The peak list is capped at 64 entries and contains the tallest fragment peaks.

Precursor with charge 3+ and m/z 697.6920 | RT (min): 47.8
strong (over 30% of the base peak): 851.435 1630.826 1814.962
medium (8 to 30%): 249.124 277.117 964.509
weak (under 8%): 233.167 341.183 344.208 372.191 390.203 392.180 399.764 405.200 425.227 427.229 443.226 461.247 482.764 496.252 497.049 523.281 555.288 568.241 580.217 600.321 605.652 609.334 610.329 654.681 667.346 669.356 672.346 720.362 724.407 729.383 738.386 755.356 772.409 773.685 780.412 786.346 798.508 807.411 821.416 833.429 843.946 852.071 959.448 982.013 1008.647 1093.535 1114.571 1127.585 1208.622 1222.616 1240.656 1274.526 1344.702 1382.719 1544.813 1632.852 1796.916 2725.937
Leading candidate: EFIASSLHLEIPSVYEEK
Estimated confidence: 99%
Could also be: none found
Mods: none; Molecular formula: C96H147N21O31; Matched intensity: 72%; Backbone bonds with an ion: 12 of 17; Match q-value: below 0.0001
Assignments: {"a2": 249.12, "b2": 277.12, "b3-H2O": 372.19, "b3": 390.20, "int. VYE": 392.18, "y3": 405.20, "b8++": 443.23, "b4": 461.25, "b10-H2O++": 555.29, "y17+++": 654.68, "b12++": 669.36, "y11++": 672.35, "y12-NH3++": 720.36, "y13++": 772.41, "y14-NH3++": 807.41, "b15++": 843.95, "y15++": 851.44, "y8": 964.51, "y9": 1093.54, "b10": 1127.59, "b11": 1240.66, "y14": 1630.83, "y16-H2O": 1796.92, "y16": 1814.96}

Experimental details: Source species: Flavobacterium johnsoniae. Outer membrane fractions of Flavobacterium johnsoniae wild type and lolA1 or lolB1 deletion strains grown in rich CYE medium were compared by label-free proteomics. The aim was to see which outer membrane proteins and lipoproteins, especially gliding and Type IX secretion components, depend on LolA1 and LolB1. Proteins were digested with trypsin. Data acquired on timsTOF Pro.